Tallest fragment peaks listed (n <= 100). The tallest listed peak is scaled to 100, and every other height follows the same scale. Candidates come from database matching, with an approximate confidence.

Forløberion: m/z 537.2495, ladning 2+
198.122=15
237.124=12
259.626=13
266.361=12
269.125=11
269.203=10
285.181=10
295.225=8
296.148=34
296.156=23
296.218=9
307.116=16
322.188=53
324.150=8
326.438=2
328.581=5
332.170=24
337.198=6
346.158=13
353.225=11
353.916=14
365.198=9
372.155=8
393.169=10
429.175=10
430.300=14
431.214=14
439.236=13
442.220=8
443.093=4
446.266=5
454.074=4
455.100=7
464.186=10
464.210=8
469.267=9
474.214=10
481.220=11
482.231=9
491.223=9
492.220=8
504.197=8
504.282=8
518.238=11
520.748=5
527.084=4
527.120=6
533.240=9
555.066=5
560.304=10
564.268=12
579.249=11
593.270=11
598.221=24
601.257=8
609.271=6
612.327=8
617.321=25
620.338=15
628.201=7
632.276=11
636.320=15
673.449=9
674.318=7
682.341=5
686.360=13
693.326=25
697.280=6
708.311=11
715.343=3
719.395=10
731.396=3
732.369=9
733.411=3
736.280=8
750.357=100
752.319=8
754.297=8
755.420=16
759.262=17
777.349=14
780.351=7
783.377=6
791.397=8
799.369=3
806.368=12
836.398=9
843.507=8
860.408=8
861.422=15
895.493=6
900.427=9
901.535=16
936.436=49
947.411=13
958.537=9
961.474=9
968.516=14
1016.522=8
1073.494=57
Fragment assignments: 296.15: a(2), 322.19: y(2), 324.15: b(2), 372.16: internal GQAD, 491.22: y(4)-NH3, 636.32: y(5), 693.33: y(6), 750.36: y(7), 752.32: b(7), 936.44: y(8), 1073.49: parent
Putative peptide: HWGGQADFR 99%
Mods: none; Elemental formula: C48H64N16O13; Share of listed intensity explained: 29%; Backbone bonds with an ion: 5 of 8; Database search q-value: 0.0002; Protein's organism: Homo sapiens; Order not shown by the fragments: Q5-D7, F8-R9

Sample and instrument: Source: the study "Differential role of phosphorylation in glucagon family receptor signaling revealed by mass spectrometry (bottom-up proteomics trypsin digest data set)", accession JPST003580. Taxon: Homo sapiens. FreeStyle 293-F lysates; anti-FLAG (or streptavidin) enrichment on AssayMap Bravo; reduction, alkylation, trypsin/Lys-C digest; nanoElute C18 80 min gradient on timsTOF Pro, DDA-PASEF and DIA-PASEF; Mascot search and Skyline quantification. Conditions of this sample: strain: FreeStyle 293-F; material: cells; treatment: vehicle (DMSO); time: 10 min. The peptides result from digestion with trypsin.